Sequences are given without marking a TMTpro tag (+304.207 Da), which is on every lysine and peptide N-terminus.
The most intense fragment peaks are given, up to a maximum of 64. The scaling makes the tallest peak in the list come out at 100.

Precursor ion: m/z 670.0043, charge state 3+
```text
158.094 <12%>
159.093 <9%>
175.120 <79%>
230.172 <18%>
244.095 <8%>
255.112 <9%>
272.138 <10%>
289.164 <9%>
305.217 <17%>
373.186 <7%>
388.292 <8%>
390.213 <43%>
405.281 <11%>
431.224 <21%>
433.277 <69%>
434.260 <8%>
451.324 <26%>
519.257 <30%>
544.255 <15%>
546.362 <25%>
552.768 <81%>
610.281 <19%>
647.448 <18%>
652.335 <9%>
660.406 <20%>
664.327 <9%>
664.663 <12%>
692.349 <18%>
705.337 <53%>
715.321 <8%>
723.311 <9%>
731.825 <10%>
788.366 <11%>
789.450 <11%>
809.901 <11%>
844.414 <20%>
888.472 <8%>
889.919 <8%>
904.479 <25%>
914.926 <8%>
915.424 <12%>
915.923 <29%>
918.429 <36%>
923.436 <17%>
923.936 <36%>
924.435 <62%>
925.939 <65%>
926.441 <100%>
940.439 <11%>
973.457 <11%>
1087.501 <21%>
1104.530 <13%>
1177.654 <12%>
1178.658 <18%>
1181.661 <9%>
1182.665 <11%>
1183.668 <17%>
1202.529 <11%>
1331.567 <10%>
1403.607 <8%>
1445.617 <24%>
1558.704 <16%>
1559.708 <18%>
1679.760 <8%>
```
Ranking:
- QINEDNERWETNR [0.99]
Backbone bonds with an ion: 11 of 12 | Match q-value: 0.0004 | Measured neutral mass: 2006.991 Da | Order taken from the database: N6-E7
Fragment matches:
y1-NH3	158.094
immonium W	159.093
y1	175.120
int(NE)	244.095
y2-NH3	272.138
y2	289.164
whole tag	305.217
y3-NH3	373.186
y3	390.213
a1	405.281
y6++	431.224
b1	433.277
y4	519.257
y8-NH3++	544.255
b2	546.362
y8++	552.768
y9++	610.281
b8++	652.335
b3	660.406
parent-NH3+++	664.327
parent-NH3+++ isotope	664.663
y5	705.337
y11-NH3++	723.311
y11++	731.825
y12++	788.366
b4	789.450
b10++	809.901
y6-NH3	844.414
b5	904.479
y7-NH3	973.457
y8-NH3	1087.501
y8	1104.530
y9-NH3	1202.529
y10-NH3	1331.567
y11-NH3	1445.617
y12-NH3	1558.704
y12-NH3 isotope	1559.708

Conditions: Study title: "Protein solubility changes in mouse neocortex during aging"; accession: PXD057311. The sample is from Mus musculus. Neocortex tissue fractions run on short gels, in-gel trypsin digestion, TMT 18-plex labelling, pooling, basic pH reverse phase fractionation, nano C18 LC-MS/MS (90 min gradient) in data-dependent HCD mode on an Orbitrap. Recorded for this sample: run type: fraction series; material: neocortex; fraction: basic pH fraction 30. The protease used was trypsin. Fragmentation by HCD; spectra measured on Orbitrap Exploris 480.